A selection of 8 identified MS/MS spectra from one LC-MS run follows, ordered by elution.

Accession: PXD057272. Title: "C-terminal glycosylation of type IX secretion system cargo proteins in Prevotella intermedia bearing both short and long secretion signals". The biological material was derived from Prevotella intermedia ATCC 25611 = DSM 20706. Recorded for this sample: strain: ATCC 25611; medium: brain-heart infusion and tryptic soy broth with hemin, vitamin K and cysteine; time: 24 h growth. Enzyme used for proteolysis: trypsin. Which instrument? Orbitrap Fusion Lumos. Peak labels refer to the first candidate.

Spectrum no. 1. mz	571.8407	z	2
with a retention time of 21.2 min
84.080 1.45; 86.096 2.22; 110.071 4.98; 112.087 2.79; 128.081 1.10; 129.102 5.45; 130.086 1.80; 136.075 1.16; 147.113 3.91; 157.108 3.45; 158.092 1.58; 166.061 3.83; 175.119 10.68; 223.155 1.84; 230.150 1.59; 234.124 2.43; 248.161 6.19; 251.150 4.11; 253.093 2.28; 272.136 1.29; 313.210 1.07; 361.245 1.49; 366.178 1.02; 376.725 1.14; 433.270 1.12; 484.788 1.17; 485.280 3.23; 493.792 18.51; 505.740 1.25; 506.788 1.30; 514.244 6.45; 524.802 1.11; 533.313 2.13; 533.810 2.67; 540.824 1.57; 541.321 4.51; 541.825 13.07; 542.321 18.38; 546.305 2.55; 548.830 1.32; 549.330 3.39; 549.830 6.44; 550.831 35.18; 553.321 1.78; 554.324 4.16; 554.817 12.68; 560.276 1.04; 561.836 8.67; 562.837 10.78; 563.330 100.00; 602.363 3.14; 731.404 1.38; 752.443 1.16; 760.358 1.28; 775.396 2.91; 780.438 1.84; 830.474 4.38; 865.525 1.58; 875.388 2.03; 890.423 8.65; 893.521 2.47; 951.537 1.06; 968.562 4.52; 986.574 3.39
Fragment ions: 175.119 is y1; 602.363 is y5; 731.404 is y6; 830.474 is y7; 986.574 is y8; 493.792 is y8++; 313.210 is b2; 541.321 is b4; 968.562 is b8; 484.788 is b8++; 157.108 is y1-H2O; 158.092 is y1-NH3; 272.136 is y2-NH3; 485.280 is y4-H2O; 951.537 is b8-NH3; 562.837 is precursor-H2O++; 563.330 is precursor-NH3++; 86.096 is imm L/I; 112.087 is imm R-NH3
Best candidate: RRVEVLTNR - 0.99
Modifications: none
Formula: C47H87N19O14
Matched intensity: 48%
Cleavages seen: 5 of 8
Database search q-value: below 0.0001

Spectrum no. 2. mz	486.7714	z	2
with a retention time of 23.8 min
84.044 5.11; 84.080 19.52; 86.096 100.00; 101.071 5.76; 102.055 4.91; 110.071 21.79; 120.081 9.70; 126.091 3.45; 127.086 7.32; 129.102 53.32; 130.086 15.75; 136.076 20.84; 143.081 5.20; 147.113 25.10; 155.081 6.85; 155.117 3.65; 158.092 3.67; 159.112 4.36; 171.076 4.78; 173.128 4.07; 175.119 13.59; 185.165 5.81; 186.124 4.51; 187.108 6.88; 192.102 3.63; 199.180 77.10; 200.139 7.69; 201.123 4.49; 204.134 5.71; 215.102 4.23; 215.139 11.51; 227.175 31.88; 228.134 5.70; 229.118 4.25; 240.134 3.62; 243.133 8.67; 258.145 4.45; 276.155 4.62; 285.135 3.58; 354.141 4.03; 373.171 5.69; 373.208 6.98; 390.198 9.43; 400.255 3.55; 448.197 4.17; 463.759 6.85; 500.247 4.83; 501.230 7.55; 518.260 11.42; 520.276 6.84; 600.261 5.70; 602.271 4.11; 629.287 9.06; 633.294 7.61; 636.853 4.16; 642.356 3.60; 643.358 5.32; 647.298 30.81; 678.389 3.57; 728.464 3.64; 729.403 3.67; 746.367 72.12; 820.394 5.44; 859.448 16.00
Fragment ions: 147.113 is y1; 276.155 is y2; 390.198 is y3; 518.260 is y4; 647.298 is y5; 746.367 is y6; 859.448 is y7; 227.175 is b2; 129.102 is y1-H2O; 130.086 is y1-NH3; 258.145 is y2-H2O; 373.171 is y3-NH3; 500.247 is y4-H2O; 501.230 is y4-NH3; 629.287 is y5-H2O; 199.180 is a2; 201.123 is internal VE-CO; 229.118 is internal VE; 84.044 is imm E-H2O; 84.080 is imm K-NH3; 86.096 is imm L/I; 101.071 is imm Q; 102.055 is imm E
Best candidate: LLVEQNEK - 0.99
Modifications: none
Formula: C42H73N11O15
Matched intensity: 67%
Cleavages seen: 7 of 7
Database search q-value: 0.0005

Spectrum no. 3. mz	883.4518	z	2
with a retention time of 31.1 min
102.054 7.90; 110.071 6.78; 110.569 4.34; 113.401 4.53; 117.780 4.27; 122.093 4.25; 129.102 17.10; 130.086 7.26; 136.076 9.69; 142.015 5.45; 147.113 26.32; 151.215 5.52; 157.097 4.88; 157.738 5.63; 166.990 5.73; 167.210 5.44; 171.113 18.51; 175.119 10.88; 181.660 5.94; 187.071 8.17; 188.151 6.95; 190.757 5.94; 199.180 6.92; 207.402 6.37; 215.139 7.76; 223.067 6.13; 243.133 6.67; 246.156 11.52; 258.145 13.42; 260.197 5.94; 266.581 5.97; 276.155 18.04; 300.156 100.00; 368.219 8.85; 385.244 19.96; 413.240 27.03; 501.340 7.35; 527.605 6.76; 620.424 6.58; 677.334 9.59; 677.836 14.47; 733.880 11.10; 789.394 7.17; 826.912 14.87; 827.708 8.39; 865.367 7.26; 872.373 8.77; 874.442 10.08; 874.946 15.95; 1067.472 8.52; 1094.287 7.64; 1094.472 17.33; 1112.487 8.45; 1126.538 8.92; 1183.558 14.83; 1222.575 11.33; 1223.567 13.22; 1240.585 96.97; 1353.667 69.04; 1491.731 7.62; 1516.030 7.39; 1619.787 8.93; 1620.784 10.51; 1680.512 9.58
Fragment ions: 147.113 is y1; 276.155 is y2; 1126.538 is y9; 1183.558 is y10; 1240.585 is y11; 1353.667 is y12; 677.334 is y12++; 733.880 is y13++; 826.912 is y15++; 171.113 is b2; 300.156 is b3; 413.240 is b4; 1619.787 is b15; 129.102 is y1-H2O; 130.086 is y1-NH3; 258.145 is y2-H2O; 1222.575 is y11-H2O; 1223.567 is y11-NH3; 789.394 is y14-H2O++; 385.244 is a4; 874.442 is precursor-H2O++; 874.946 is precursor-NH3++; 187.071 is internal GE; 215.139 is internal EI-CO; 243.133 is internal EI; 102.054 is imm E; 136.076 is imm Y; 677.836 is y12++ 13C; 1620.784 is b15 13C
Best candidate: IGEIIGGSVREESYEK - 0.99
Modifications: none
Formula: C76H124N20O28
Matched intensity: 71%
Cleavages seen: 9 of 15
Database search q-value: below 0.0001
Source protein: Asparagine--tRNA ligase (asnS, A0A2M8TUD0)
Protein positions: 468-483

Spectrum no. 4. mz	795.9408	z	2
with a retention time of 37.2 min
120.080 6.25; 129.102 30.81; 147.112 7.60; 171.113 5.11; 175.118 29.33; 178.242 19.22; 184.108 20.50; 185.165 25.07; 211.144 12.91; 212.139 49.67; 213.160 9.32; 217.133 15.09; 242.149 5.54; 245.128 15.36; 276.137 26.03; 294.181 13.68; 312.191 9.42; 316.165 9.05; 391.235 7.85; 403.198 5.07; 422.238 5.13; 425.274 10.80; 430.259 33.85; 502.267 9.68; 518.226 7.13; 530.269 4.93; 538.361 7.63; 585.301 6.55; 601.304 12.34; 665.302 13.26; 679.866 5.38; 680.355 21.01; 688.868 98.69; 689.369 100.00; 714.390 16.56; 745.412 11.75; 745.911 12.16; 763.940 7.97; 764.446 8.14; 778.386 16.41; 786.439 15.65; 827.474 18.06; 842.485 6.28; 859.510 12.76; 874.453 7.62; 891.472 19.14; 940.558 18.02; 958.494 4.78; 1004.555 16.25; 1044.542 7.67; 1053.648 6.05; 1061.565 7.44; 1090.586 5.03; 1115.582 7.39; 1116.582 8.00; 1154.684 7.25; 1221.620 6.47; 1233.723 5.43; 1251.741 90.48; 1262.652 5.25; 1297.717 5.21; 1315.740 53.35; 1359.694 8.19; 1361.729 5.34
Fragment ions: 175.118 is y1; 665.302 is y7; 778.386 is y8; 891.472 is y9; 1004.555 is y10; 1315.740 is y13; 276.137 is b2; 530.269 is y6-CH4SO; 601.304 is y7-CH4SO; 714.390 is y8-CH4SO; 827.474 is y9-CH4SO; 874.453 is y9-NH3; 940.558 is y10-CH4SO; 1154.684 is y12-CH4SO; 1251.741 is y13-CH4SO; 1297.717 is y13-H2O; 212.139 is b2-CH4SO; 763.940 is precursor-CH4SO++; 764.446 is precursor-CH4SO++ 13C
Best candidate: M[Oxidation]KPTLLLLAAGM[Oxidation]GSR - 0.90
Modifications: oxidation on M1 and oxidation on M12
Formula: C68H123N19O20S2
Matched intensity: 39%
Cleavages seen: 6 of 14
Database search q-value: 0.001

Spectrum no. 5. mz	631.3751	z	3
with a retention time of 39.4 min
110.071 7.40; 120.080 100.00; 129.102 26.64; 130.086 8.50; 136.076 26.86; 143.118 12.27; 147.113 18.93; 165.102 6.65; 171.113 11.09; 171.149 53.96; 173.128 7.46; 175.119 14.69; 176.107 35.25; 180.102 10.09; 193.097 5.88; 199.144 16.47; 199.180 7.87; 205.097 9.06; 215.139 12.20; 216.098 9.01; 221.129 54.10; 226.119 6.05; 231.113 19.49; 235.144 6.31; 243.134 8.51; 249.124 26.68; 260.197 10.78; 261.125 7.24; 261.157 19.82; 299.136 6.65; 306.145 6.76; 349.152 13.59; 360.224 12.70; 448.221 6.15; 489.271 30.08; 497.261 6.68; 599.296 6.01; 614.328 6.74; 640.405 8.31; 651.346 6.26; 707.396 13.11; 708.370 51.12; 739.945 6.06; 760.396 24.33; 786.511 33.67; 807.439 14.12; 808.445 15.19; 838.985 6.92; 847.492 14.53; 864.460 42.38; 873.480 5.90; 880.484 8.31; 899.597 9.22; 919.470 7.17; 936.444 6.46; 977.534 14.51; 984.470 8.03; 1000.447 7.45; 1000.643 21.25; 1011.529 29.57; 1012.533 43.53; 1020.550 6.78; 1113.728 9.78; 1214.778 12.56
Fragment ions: 147.113 is y1; 260.197 is y2; 786.511 is y7; 899.597 is y8; 1000.643 is y9; 1113.728 is y10; 1214.778 is y11; 739.945 is y13++; 847.492 is y15++; 199.144 is b2; 129.102 is y1-H2O; 130.086 is y1-NH3; 838.985 is y15-NH3++; 808.445 is b15-NH3++; 171.149 is a2; 640.405 is internal PTKTVL; 136.076 is imm Y
Best candidate: VVTNTYTLTLPTKTVLK - 0.99
Modifications: none
Formula: C87H150N20O26
Matched intensity: 28%
Cleavages seen: 9 of 16
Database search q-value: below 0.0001
Another precursor seems to contribute: FTFGVGYQVNK [z=2] - 249.124 is b2; 261.157 is y2; 360.224 is y3; 651.346 is y5; 708.370 is y6; 807.439 is y7; 864.460 is y8; 1011.529 is y9

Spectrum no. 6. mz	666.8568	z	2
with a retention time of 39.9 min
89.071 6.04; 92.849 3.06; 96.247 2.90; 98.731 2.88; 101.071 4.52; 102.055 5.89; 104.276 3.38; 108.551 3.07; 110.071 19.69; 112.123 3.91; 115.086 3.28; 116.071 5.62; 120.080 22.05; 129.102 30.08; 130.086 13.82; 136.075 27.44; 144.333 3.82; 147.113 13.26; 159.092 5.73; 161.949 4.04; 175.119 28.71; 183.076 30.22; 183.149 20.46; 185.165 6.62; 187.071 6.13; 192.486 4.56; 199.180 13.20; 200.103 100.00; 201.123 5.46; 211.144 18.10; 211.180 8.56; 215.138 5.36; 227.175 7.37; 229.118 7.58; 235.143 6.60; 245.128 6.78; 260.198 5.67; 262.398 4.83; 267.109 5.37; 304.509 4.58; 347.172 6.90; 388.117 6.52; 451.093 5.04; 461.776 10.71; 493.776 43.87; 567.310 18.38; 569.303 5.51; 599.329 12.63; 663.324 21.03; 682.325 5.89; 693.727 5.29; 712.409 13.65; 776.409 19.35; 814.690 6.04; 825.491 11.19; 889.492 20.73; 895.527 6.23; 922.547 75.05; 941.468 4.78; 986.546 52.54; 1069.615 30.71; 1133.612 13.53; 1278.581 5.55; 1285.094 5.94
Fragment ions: 175.119 is y1; 663.324 is y5; 776.409 is y6; 889.492 is y7; 986.546 is y8; 493.776 is y8++; 1133.612 is y9; 567.310 is y9++; 200.103 is b2; 347.172 is b3; 599.329 is y5-CH4SO; 712.409 is y6-CH4SO; 825.491 is y7-CH4SO; 922.547 is y8-CH4SO; 461.776 is y8-CH4SO++; 1069.615 is y9-CH4SO; 183.076 is b2-NH3; 183.149 is internal PL-CO; 199.180 is internal LI-CO; 211.144 is internal PL; 227.175 is internal LI; 245.128 is internal FP; 101.071 is imm Q; 120.080 is imm F
Best candidate: AQFPLIM[Oxidation]NNLR - 0.99
Modifications: oxidation on M7
Formula: C59H97N17O16S
Matched intensity: 68%
Cleavages seen: 6 of 10
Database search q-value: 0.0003

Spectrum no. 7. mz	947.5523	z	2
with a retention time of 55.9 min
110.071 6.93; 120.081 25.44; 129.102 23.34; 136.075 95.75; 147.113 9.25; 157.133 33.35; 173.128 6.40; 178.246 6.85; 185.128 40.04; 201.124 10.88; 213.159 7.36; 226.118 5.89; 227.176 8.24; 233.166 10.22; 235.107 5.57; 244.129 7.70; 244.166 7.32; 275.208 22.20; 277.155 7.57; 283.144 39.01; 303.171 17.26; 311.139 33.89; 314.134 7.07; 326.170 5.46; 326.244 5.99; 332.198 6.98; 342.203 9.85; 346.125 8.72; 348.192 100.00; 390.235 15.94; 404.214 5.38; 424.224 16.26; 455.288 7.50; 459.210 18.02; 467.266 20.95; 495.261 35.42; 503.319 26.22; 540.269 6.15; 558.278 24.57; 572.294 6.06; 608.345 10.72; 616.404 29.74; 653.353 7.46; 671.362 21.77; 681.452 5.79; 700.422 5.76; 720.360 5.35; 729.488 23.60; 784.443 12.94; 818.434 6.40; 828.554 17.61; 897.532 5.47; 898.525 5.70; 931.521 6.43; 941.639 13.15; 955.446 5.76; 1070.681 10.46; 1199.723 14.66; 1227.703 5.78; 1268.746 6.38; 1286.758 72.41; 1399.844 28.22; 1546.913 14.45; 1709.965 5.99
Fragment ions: 147.113 is y1; 275.208 is y2; 390.235 is y3; 503.319 is y4; 616.404 is y5; 729.488 is y6; 828.554 is y7; 941.639 is y8; 1070.681 is y9; 1199.723 is y10; 1286.758 is y11; 1399.844 is y12; 700.422 is y12++; 1546.913 is y13; 1709.965 is y14; 185.128 is b2; 348.192 is b3; 495.261 is b4; 608.345 is b5; 129.102 is y1-H2O; 1268.746 is y11-H2O; 157.133 is a2; 467.266 is a4; 173.128 is internal IS-CO; 201.124 is internal IS; 213.159 is internal LV; 227.176 is internal IL; 244.129 is internal DK; 277.155 is internal IY; 283.144 is internal YF-CO; 311.139 is internal YF; 326.244 is internal LVI; 342.203 is internal ELV; 346.125 is internal SEE; 424.224 is internal IYF; 455.288 is internal ELVI; 459.210 is internal ISEE; 120.081 is imm F; 136.075 is imm Y
Best candidate: AIYFISEELVILLDKK - 0.99
Modifications: none
Formula: C91H148N18O25
Matched intensity: 81%
Cleavages seen: 14 of 15
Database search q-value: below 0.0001

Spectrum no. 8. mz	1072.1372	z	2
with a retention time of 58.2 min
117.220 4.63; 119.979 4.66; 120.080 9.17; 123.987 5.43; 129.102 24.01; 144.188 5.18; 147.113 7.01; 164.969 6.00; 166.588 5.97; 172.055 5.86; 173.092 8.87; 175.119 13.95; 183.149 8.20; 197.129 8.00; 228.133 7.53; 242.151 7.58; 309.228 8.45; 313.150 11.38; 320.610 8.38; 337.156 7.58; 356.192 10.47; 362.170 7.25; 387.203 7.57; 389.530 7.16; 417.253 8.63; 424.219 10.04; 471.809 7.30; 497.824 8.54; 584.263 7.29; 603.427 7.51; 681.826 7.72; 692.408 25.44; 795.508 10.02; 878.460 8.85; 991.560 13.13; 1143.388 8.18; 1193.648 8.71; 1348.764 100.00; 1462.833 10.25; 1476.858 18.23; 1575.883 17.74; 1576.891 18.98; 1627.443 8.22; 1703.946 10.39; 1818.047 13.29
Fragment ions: 175.119 is y1; 692.408 is y6; 991.560 is y9; 1348.764 is y12; 1575.883 is y14; 1703.946 is y15; 795.508 is b7; 309.228 is b3-H2O; 228.133 is internal NL; 242.151 is internal LQ; 356.192 is internal LQN; 120.080 is imm F; 1576.891 is y14 13C
Best candidate: KVVLQNLPFLLADTVGFIR - 0.90
Modifications: none
Formula: C102H167N25O25
Matched intensity: 48%
Cleavages seen: 6 of 18
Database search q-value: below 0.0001
Source protein: GTPase HflX (hflX, A0A2M8MAG7)
Protein positions: 256-274